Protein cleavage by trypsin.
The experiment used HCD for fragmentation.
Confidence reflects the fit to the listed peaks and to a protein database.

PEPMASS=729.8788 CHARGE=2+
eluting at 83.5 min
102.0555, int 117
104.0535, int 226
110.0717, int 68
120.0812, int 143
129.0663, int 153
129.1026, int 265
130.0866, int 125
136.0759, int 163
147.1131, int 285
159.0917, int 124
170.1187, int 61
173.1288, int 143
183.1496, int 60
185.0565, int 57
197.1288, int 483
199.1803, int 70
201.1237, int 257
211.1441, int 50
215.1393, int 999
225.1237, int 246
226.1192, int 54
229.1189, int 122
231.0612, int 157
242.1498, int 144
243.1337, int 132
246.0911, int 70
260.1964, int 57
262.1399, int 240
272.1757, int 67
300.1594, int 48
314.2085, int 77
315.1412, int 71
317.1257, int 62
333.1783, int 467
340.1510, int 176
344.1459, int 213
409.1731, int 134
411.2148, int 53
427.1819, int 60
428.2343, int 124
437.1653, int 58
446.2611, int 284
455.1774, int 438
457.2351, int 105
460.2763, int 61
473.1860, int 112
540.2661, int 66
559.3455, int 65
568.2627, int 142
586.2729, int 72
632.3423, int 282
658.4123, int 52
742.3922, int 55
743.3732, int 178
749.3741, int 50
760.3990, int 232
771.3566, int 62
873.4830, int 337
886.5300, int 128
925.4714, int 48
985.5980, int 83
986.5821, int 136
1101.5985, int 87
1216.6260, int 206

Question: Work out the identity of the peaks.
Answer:
a1	102.0555
y1-H2O	129.1026
y1-NH3	130.0866
y1	147.1131
immonium W	159.0917
internal-ID-CO	201.1237
a2	215.1393
b2-H2O	225.1237
internal-ID	229.1189
internal-DD	231.0612
internal-LQ	242.1498
b2	243.1337
y2	262.1399
y3	333.1783
b3-H2O	340.1510
internal-IDD	344.1459
y4	446.2611
b4-H2O	455.1774
b4	473.1860
b5-H2O	568.2627
b5	586.2729
y5	632.3423
y6-H2O	742.3922
y6-NH3	743.3732
y6	760.3990
y7	873.4830
y9	1101.5985
y10	1216.6260

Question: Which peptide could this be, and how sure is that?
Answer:
1) EIDDLLQWIADK | 0.99
Probably mixed in: GVMNAVEVVVAELK [z=2] - y2 260.1964, y4 460.2763, y5 559.3455, y6 658.4123, y8 886.5300, y9 985.5980